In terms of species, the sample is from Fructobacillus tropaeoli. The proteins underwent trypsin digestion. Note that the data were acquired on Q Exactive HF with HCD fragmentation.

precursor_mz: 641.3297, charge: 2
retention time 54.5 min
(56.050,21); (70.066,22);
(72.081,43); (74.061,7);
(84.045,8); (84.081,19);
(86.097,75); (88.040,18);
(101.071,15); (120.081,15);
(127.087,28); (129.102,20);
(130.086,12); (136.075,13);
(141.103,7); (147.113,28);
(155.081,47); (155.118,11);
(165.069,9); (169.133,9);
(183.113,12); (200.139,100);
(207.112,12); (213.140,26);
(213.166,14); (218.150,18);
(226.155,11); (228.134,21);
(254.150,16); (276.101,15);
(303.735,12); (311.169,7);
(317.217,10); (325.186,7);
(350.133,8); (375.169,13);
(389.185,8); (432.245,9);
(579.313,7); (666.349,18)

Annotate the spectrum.
147.113	y1 +K
218.150	y2 +A
317.217	y3 +V
432.245	y4 +D
579.313	y5 +F
666.349	y6 +S
228.134	b2 +NI
375.169	b3 +M[Oxidation]
129.102	y1-18
130.086	y1-17
311.169	b3-64
200.139	a2
276.101	internal M[Oxidation]Q
350.133	internal SFD
389.185	internal IM[Oxidation]Q
72.081	imm(V)
84.045	imm(Q-17)
84.081	imm(K-17)
86.097	imm(L/I)
88.040	imm(D)
101.071	imm(Q)
120.081	imm(F)

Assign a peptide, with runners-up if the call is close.
NIM[Oxidation]QLSFDVAK 99%

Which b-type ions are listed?
b2 and b3.

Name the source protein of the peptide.
4-oxalocrotonate tautomerase family (PptA) (R53137_KAKDMLNK_00064, A0ABN9YL22), residues 20 to 30; it is shared, with other genes numbering 1.